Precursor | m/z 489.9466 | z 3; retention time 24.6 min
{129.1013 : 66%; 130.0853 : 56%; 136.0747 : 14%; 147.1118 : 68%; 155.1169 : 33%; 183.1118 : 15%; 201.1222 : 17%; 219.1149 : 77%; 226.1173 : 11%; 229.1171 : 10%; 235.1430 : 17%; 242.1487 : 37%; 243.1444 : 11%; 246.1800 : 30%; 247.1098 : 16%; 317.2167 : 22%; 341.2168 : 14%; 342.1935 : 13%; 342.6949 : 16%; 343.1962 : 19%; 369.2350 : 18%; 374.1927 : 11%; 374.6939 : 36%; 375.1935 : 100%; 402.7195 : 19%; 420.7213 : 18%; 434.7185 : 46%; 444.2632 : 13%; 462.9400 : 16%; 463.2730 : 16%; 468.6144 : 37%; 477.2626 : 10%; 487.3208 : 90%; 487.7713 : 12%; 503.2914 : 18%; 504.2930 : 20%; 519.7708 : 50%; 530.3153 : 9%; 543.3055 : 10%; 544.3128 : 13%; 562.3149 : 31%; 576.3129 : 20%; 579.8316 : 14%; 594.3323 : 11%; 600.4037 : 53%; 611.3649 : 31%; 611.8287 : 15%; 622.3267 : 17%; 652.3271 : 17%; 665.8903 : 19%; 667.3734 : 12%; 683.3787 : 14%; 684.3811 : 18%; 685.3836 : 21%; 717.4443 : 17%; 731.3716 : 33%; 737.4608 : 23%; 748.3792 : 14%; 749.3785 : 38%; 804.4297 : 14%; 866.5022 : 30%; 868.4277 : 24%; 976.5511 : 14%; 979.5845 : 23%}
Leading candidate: M[Oxidation]VNKIEHIGIAVK (99%)
Calculated mass: 1466.8279 Da
Bonds covered: 10 of 12
From protein: Methylmalonyl-CoA epimerase (Fjoh_0659, A5FM83)
Labelled peaks:
{129.1013 : 66% "y1-H2O"; 130.0853 : 56% "y1-NH3"; 136.0747 : 14% "?"; 147.1118 : 68% "y1"; 155.1169 : 33% "?"; 183.1118 : 15% "b2-CH4SO"; 201.1222 : 17% "?"; 219.1149 : 77% "a2"; 226.1173 : 11% "?"; 229.1171 : 10% "?"; 235.1430 : 17% "?"; 242.1487 : 37% "int. GIA"; 243.1444 : 11% "int. NK"; 246.1800 : 30% "y2"; 247.1098 : 16% "b2"; 317.2167 : 22% "y3"; 341.2168 : 14% "int. GIAV"; 342.1935 : 13% "?"; 342.6949 : 16% "?"; 343.1962 : 19% "?"; 369.2350 : 18% "y7^2+"; 374.1927 : 11% "?"; 374.6939 : 36% "?"; 375.1935 : 100% "?"; 402.7195 : 19% "?"; 420.7213 : 18% "?"; 434.7185 : 46% "b7^2+"; 444.2632 : 13% "?"; 462.9400 : 16% "?"; 463.2730 : 16% "?"; 468.6144 : 37% "p-CH4SO^3+"; 477.2626 : 10% "?"; 487.3208 : 90% "y5"; 487.7713 : 12% "?"; 503.2914 : 18% "?"; 504.2930 : 20% "?"; 519.7708 : 50% "b9^2+"; 530.3153 : 9% "?"; 543.3055 : 10% "?"; 544.3128 : 13% "?"; 562.3149 : 31% "?"; 576.3129 : 20% "b10^2+"; 579.8316 : 14% "?"; 594.3323 : 11% "?"; 600.4037 : 53% "y6"; 611.3649 : 31% "y11^2+"; 611.8287 : 15% "b11^2+"; 622.3267 : 17% "?"; 652.3271 : 17% "?"; 665.8903 : 19% "?"; 667.3734 : 12% "b6-CH4SO"; 683.3787 : 14% "?"; 684.3811 : 18% "?"; 685.3836 : 21% "?"; 717.4443 : 17% "?"; 731.3716 : 33% "b6"; 737.4608 : 23% "y7"; 748.3792 : 14% "?"; 749.3785 : 38% "?"; 804.4297 : 14% "b7-CH4SO"; 866.5022 : 30% "y8"; 868.4277 : 24% "b7"; 976.5511 : 14% "?"; 979.5845 : 23% "y9"}

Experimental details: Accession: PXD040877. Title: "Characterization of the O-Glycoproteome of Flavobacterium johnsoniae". Species: Flavobacterium johnsoniae UW101. Recorded for this sample: strain: UW101; material: soluble fraction; extract: SDS-PAGE gel bands, trypsin digest. The enzyme used for digestion was trypsin. MS instrument: Orbitrap Fusion Lumos.